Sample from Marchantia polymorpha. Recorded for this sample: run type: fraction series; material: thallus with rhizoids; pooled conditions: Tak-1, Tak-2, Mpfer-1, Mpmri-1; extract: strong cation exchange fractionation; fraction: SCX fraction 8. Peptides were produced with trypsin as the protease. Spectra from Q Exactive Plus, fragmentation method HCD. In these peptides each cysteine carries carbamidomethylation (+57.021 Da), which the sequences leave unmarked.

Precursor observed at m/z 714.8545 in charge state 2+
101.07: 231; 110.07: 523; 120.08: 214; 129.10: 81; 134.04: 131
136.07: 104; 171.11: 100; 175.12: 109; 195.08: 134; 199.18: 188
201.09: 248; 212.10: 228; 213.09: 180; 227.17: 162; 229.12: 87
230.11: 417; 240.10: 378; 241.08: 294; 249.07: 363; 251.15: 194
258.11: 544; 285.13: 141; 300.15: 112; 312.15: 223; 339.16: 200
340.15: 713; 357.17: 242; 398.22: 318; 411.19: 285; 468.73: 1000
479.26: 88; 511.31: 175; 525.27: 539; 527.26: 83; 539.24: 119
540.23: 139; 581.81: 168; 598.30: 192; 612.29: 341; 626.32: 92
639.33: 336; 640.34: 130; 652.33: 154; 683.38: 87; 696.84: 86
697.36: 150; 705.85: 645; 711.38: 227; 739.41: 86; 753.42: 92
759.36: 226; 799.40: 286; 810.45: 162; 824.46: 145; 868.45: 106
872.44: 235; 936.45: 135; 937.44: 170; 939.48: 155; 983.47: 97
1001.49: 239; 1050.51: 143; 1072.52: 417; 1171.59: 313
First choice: QEVAELFHLLDD
How sure: very high, 99%
Lower-ranked matches: none found
Modifications: none; Chemical formula: C64H97N15O22; Precursor mass error: +0.8 ppm; Bond coverage: 8 of 11; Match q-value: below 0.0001; From protein: Dolichyl-diphosphooligosaccharide--protein glycosyltransferase subunit 1 (AXG93_4476s1080, A0A176W6K3); Location: 604-615; Taxon: Marchantia polymorpha
Fragment ions:
101.07: 231 (a1); 110.07: 523 (immonium H); 120.08: 214 (immonium F); 129.10: 81 (none); 134.04: 131 (y1)
136.07: 104 (none); 171.11: 100 (VA internal); 175.12: 109 (none); 195.08: 134 (none); 199.18: 188 (LL-CO internal)
201.09: 248 (AE internal); 212.10: 228 (none); 213.09: 180 (none); 227.17: 162 (LL internal); 229.12: 87 (EV internal)
230.11: 417 (a2); 240.10: 378 (b2-H2O); 241.08: 294 (b2-NH3); 249.07: 363 (y2); 251.15: 194 (HL internal)
258.11: 544 (b2); 285.13: 141 (FH internal); 300.15: 112 (EVA internal); 312.15: 223 (none); 339.16: 200 (b3-H2O)
340.15: 713 (b3-NH3); 357.17: 242 (b3); 398.22: 318 (LFH internal); 411.19: 285 (b4-NH3); 468.73: 1000 (b8-H2O²⁺)
479.26: 88 (HLLD internal); 511.31: 175 (none); 525.27: 539 (b9-H2O²⁺); 527.26: 83 (ELFH internal); 539.24: 119 (b5-H2O)
540.23: 139 (b5-NH3); 581.81: 168 (b10-H2O²⁺); 598.30: 192 (none); 612.29: 341 (y5); 626.32: 92 (none)
639.33: 336 (b11-H2O²⁺); 640.34: 130 (none); 652.33: 154 (b6-H2O); 683.38: 87 (none); 696.84: 86 (none)
697.36: 150 (none); 705.85: 645 (p-H2O²⁺); 711.38: 227 (none); 739.41: 86 (none); 753.42: 92 (none)
759.36: 226 (y6); 799.40: 286 (b7-H2O); 810.45: 162 (none); 824.46: 145 (none); 868.45: 106 (none)
872.44: 235 (y7); 936.45: 135 (b8-H2O); 937.44: 170 (b8-NH3); 939.48: 155 (none); 983.47: 97 (y8-H2O)
1001.49: 239 (y8); 1050.51: 143 (b9-NH3); 1072.52: 417 (y9); 1171.59: 313 (y10)